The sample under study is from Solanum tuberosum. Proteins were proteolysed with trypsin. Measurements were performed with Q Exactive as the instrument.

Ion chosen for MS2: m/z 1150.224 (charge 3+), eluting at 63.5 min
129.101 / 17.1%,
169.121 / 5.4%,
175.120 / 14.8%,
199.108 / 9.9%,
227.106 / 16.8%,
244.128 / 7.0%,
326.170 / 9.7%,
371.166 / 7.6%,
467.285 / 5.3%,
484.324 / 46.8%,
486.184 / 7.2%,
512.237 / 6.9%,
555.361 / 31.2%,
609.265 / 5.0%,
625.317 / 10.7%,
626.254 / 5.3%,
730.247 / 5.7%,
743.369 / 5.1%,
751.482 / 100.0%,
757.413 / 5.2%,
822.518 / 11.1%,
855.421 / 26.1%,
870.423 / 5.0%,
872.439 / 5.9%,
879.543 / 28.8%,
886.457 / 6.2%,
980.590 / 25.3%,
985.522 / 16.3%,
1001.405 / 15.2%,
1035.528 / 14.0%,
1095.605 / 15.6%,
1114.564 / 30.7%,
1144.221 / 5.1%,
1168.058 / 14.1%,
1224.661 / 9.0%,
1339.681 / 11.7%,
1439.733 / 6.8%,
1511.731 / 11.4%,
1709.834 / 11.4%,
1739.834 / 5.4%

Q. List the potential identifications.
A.
* LEKKEEEVEPEVGENPTGDDEDTGAPVAPIVR - 99%

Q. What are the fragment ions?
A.
175.12,y1
484.32,y4
555.36,y5
751.48,y7
822.52,y8
879.54,y9
980.59,y10
1224.66,y12
1339.68,y13
1511.73,y15
1709.83,y17
855.42,y17++
1168.06,y23++
757.41,b6
886.46,b7
985.52,b8
1114.56,b9
1439.73,b12
1739.83,b15
870.42,b15++
1144.22,precursor-H2O+++
199.11,internal PT
326.17,internal VEP
486.18,internal PTGDD
512.24,internal PEVGE

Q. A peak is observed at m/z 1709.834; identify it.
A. It is y17 at m/z 1709.834: the last 17 residues (PTGDDEDTGAPVAPIVR), charge 1+.

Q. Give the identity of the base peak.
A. m/z 751.482 represents y7, namely the last 7 residues (PVAPIVR), charge 1+.